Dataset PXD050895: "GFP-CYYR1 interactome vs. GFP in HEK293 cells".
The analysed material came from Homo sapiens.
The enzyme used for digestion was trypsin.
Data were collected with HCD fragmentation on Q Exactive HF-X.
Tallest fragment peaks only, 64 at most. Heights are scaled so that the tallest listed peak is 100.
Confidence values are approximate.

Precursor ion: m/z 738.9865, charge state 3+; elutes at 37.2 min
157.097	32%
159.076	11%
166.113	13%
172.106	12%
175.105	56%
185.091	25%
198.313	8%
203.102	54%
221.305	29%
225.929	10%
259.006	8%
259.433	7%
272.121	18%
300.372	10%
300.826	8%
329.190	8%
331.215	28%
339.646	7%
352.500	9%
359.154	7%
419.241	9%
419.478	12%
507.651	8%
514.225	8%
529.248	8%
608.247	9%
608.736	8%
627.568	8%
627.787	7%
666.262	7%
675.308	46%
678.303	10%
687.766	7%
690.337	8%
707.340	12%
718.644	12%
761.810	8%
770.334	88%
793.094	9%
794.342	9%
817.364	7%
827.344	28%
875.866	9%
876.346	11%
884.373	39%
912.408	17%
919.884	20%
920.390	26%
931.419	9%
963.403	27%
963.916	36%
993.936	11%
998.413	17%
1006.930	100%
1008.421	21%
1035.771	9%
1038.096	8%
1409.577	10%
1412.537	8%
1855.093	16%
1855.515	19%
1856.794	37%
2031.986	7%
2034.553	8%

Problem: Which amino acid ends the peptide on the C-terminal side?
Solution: Arginine (R).

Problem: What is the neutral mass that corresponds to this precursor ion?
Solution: M = (m/z − 1.00728) × 3 = 2213.938 Da.

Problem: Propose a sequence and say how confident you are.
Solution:
  TTSSANNPNLMYQDECDRR	0.99

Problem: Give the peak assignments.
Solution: y17++ at 1006.930, y12++ at 770.334, a2 at 175.105, b2 at 203.102, y14++ at 884.373, y2 at 331.215, y13++ at 827.344, y16++ at 963.403, y15++ 13C at 920.390, b2-H2O at 185.091, y15++ at 919.884, b3-H2O at 272.121, y17-NH3++ at 998.413, y2++ at 166.113, internal SA at 159.076, y5 at 678.303, y9++ at 608.247, y14-NH3++ at 875.866, y12-NH3++ at 761.810, y5++ at 339.646, b4-H2O at 359.154

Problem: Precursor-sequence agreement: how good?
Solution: Expected m/z 738.9883; deviation -2.4 ppm.

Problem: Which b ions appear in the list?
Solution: b2.

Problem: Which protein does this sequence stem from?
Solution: Probable ATP-dependent RNA helicase DDX17 (DDX17, Q92841), residues 569 to 587.